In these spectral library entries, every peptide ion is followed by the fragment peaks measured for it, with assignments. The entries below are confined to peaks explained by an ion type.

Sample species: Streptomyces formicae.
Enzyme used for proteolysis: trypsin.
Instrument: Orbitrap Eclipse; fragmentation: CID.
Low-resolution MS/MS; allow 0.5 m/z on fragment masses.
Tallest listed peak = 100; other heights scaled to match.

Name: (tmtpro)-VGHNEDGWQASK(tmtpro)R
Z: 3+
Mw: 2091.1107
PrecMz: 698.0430
mass_to_charge: [376.3, 383.4, 404.3, 421.3, 461.3, 478.8, 507.2, 540.3, 568.8, 598.3, 626.4, 664.3, 747.7, 765.4, 816.4, 841.4, 844.9, 956.4, 957.4, 959.4, 1079.6, 1136.6, 1137.6, 1199.6, 1234.6, 1251.6]
abundance: [5, 2, 10, 3, 4, 2, 4, 9, 100, 6, 13, 7, 10, 4, 9, 5, 28, 58, 18, 19, 2, 12, 3, 2, 2, 3]
ann: ["a1", "y4++", "b1", "b5++", "b2", "b6++", "b7++", "y6++", "y7++", "b3", "y8++", "b9++", "y10++", "y4", "y11++", "b5", "y12++", "b6", "b6 13C", "b12++", "y6", "y7", "y7 13C", "b8", "y8-NH3", "y8"]
Assignment confidence: 0.99